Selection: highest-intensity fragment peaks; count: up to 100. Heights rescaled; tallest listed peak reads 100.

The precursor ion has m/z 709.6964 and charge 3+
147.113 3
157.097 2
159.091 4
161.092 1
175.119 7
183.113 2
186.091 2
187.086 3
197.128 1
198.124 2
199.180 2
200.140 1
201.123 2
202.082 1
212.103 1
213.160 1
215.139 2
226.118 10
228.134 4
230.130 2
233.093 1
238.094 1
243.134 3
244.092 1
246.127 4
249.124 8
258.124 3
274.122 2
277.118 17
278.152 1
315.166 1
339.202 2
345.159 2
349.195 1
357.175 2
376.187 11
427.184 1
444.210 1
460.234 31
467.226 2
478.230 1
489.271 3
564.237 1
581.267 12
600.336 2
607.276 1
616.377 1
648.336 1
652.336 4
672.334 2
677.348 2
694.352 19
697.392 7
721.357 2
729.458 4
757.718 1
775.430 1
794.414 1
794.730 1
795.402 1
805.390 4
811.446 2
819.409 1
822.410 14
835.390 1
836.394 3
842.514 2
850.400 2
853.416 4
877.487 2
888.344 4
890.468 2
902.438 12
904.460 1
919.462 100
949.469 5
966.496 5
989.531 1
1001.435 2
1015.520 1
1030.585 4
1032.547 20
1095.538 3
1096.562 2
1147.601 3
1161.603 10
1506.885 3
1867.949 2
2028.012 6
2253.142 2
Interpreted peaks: 175.119 is y1+ +R, 467.226 is y3+ +YE, 581.267 is y4+ +N, 694.352 is y5+ +I, 822.410 is y6+ +Q, 919.462 is y7+ +P, 460.234 is y7++, 1032.547 is y8+ +L, 277.118 is b2+ +FE, 376.187 is b3+ +V, 489.271 is b4+ +L, 652.336 is b5+ +Y, 853.416 is b7+ +SN, 966.496 is b8+ +L, 1095.538 is b9+ +E, 564.237 is y4-NH3+, 805.390 is y6-NH3+, 902.438 is y7-NH3+, 1015.520 is y8-NH3+, 721.357 is b6-H2O+, 949.469 is b8-NH3+, 249.124 is a2+, 198.124 is int PQ-CO, 200.140 is int NL-CO, 202.082 is int SN, 213.160 is int VL, 215.139 is int LE-CO, 226.118 is int PQ, 228.134 is int NL, 243.134 is int LE, 315.166 is int SNL, 339.202 is int LPQ, 357.175 is int NLE, 444.210 is int SNLE, 478.230 is int LYSN
Peptide candidates:
1. FEVLYSNLELPQINYER | 99%
Modified residues: none; Formula: C98H147N23O30; Intensity explained: 71%; Residues whose order the peaks leave open: F1-E2, S6-N7, Y15-E16

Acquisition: The specimen is from Nematostella vectensis. The protease here was trypsin. The instrument was Q Exactive. These are deconvoluted peaks, so an ion of higher charge, the precursor included, can appear at its 1+ m/z.